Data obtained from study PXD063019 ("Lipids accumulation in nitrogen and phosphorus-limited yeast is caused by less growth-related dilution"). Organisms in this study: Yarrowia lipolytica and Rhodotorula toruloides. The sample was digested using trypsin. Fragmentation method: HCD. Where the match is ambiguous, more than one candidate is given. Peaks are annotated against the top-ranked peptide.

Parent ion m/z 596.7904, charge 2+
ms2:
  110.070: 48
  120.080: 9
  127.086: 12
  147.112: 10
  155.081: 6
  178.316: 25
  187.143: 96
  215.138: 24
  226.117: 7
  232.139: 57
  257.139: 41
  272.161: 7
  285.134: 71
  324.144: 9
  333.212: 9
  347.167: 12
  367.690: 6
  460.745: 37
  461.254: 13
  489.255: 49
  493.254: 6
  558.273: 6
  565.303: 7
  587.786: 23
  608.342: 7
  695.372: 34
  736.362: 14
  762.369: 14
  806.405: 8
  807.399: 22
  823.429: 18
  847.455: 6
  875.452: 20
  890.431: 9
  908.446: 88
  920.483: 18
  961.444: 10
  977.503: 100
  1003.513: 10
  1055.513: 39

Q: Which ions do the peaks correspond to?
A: {"232.139": "y2", "347.167": "y3", "736.362": "y6", "807.399": "y7", "908.446": "y8", "1055.513": "y9", "285.134": "b2", "961.444": "b8", "890.431": "y8-H2O", "257.139": "a2", "587.786": "prec-H2O^2", "110.070": "imm H", "120.080": "imm F"}

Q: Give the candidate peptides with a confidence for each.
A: {"HFTAFIEN[Deamidated]GR": "secure"}